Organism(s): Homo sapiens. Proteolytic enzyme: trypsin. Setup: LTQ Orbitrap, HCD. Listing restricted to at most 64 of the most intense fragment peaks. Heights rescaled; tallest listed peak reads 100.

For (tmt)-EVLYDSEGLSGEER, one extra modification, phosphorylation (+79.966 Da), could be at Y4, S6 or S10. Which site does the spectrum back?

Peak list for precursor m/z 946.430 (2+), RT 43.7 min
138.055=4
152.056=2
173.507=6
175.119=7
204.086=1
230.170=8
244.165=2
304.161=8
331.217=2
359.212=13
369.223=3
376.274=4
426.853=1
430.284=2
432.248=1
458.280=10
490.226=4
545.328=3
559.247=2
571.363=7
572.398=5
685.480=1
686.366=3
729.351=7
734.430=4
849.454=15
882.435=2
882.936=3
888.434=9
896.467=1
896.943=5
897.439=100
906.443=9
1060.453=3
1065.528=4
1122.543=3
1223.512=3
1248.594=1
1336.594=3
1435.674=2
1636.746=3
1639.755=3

It sits on S10: (tmt)-EVLYDSEGLS(ph)GEER. When tested against b7 at 1065.528 and b8 at 1122.543, the placement at S10 holds and the placement at S6 does not. S10 fits b4 at 734.430, b5 at 849.454 and b7 at 1065.528; the alternative, Y4, fails to.

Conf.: near certain
Fragment annotation: {"175.119": "y1", "230.170": "whole tag", "304.161": "y2", "331.217": "a1", "359.212": "b1", "430.284": "a2", "458.280": "b2", "490.226": "y4", "559.247": "y5-H3PO4", "571.363": "b3", "729.351": "y7-H3PO4", "734.430": "b4", "849.454": "b5", "897.439": "precursor-H3PO4++", "1060.453": "y10-H3PO4", "1065.528": "b7", "1122.543": "b8", "1223.512": "y11-H3PO4", "1336.594": "y12-H3PO4", "1435.674": "y13-H3PO4"}